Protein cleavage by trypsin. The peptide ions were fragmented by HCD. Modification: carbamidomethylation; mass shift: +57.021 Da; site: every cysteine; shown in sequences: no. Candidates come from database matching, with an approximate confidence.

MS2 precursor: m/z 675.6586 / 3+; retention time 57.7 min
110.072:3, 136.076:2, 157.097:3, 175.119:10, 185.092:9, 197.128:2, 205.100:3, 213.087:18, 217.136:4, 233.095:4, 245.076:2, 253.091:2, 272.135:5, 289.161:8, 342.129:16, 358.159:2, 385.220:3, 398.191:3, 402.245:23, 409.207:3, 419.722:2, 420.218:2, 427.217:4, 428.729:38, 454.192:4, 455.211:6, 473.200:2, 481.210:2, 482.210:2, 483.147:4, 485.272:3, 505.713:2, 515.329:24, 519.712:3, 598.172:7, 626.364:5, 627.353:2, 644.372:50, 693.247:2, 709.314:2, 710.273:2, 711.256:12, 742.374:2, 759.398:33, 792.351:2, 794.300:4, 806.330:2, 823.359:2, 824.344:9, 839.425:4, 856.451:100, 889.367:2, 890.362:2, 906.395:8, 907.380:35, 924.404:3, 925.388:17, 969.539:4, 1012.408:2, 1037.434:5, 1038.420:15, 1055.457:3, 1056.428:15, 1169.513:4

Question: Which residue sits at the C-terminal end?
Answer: Residue: arginine (R).

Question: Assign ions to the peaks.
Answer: {"856.45": "y7", "644.37": "y5", "428.73": "y7++", "907.38": "b8-H2O", "759.40": "y6", "515.33": "y4", "402.25": "y3", "213.09": "internal-PD", "925.39": "b8", "342.13": "internal-PDE", "1056.43": "b9", "1038.42": "b9-H2O", "711.26": "b6", "175.12": "y1", "824.34": "b7", "185.09": "internal-PD-CO", "289.16": "y2", "598.17": "b5", "455.21": "internal-LPDE", "626.36": "y5-H2O", "272.14": "y2-NH3", "454.19": "b8-H2O++", "969.54": "y8", "839.43": "y7-NH3", "1169.51": "b10", "233.10": "internal-TM", "483.15": "b4", "385.22": "y3-NH3", "485.27": "y8++", "205.10": "internal-TM-CO", "519.71": "b9-H2O++", "110.07": "immonium H", "253.09": "internal-DH", "693.25": "b6-H2O", "420.22": "y7-NH3++", "419.72": "y7-H2O++", "806.33": "b7-H2O", "358.16": "internal-DEI", "742.37": "y6-NH3", "245.08": "internal-DE"}

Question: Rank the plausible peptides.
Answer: N[Deamidated]DDHDLLTMLPDEILNR [firm]

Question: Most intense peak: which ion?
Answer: m/z 856.451 is labelled y7, which refers to the last 7 residues (PDEILNR), charge 1+.

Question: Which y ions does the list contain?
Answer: y1, y2, y3, y4, y5, y6, y7 and y8.

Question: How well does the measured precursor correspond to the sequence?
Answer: Calculated m/z: 675.6580; error: +0.9 ppm.